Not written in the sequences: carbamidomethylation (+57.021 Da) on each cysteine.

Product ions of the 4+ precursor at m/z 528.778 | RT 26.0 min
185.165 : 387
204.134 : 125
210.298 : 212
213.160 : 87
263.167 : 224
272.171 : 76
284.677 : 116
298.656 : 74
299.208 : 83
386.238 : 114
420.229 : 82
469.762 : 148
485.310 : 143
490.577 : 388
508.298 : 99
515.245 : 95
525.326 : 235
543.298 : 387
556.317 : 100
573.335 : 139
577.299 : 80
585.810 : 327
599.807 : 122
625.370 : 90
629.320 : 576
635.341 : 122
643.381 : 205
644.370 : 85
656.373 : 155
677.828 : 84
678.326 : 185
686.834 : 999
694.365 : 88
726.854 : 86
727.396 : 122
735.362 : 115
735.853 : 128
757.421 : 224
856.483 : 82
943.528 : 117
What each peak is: y2 +PR 272.171; y4 +PR 525.326; y4 2+ 263.167; y7 2+ +QGE 420.229; y8 2+ +V 469.762; y9 2+ +F 543.298; y11 2+ +GD 629.320; y12 2+ +N(deam) 686.834; y13 2+ +P 735.362; y13 3+ 490.577; b3 +KAV 299.208; b4 +S 386.238; b5 +V 485.310; b7 +TG 643.381; y4-NH3 508.298; y6-NH3 694.365; y12-H2O 2+ 677.828; y12-NH3 2+ 678.326; y13-NH3 2+ 726.854; b6-H2O 2+ 284.677; b7-H2O 625.370
Proposed peptides:
- KAVSVTGPN(deam)GDFVQGEPRPR, probability 0.99
Modified residues: deamidation on N9
Monoisotopic mass: 2111.0760 Da
Source protein: Cold-shock DNA-binding domain-containing protein (TGGT1_320600, S7VSL4)
Residues: 146-165
Taxon: Toxoplasma gondii
Precursor neutral mass: 2111.083 Da
Order not fixed by the main ion series: K1-V3, T6-G7, G10-D11, Q14-E16, P17-R18, P19-R20

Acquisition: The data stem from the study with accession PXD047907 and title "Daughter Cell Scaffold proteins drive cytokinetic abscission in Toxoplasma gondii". Derived from Toxoplasma gondii GT1. Conditions of this sample: material: tachyzoites. The protease used was trypsin. The experiment used Q Exactive as its mass spectrometer.